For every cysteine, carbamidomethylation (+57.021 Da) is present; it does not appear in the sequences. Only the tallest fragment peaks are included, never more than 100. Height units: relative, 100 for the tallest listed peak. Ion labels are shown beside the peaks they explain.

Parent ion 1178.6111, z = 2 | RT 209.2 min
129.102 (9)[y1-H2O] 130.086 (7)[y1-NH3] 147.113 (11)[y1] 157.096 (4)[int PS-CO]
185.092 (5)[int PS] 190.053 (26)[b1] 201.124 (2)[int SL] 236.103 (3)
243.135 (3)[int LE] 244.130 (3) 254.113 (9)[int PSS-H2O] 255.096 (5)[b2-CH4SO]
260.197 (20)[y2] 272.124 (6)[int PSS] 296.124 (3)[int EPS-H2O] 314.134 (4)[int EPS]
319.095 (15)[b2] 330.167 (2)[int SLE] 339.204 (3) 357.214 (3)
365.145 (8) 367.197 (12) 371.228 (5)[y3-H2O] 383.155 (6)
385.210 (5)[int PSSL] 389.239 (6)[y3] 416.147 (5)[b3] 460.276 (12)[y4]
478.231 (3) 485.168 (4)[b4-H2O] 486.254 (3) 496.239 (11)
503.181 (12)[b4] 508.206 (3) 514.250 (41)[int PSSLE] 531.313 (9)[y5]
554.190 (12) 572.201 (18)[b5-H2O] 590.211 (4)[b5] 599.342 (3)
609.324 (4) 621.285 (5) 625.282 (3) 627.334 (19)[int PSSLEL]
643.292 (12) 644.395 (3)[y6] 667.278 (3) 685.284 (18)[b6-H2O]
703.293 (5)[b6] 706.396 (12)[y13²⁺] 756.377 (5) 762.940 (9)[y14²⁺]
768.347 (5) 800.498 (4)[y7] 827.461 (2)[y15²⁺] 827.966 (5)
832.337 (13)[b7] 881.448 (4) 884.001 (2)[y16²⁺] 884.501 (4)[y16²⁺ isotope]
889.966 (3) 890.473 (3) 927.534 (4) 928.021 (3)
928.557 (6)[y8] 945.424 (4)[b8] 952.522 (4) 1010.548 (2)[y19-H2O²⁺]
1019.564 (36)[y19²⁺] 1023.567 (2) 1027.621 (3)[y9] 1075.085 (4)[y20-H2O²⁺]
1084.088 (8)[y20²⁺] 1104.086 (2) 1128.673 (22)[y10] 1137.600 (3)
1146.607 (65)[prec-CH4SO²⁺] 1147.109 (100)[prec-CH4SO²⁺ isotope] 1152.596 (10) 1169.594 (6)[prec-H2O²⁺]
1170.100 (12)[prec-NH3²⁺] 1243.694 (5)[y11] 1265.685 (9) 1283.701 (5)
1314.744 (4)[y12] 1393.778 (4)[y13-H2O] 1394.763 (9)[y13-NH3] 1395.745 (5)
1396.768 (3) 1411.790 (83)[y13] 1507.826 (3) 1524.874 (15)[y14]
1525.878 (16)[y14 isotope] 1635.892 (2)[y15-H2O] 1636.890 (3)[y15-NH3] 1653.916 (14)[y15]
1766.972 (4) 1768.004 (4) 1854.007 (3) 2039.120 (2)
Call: (+42.01)-M(+15.99)EPSSLELPADTVQRIAAELK
Reliability: secure, 99%
Mods: acetylation on the N-terminus and oxidation on M1
Calculated monoisotopic mass: 2355.1992 Da
Precursor mass error: +3.6 ppm
Bond coverage: 20 of 20
Protein match: Kynureninase (KYNU, Q16719)
Protein's organism: Homo sapiens
Neutral mass: 2355.208 Da

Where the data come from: Organism(s): Homo sapiens. Conditions of this sample: method: Q Exactive, LC-MS/MS. Peptides were produced with trypsin as the protease. Frag. method: HCD.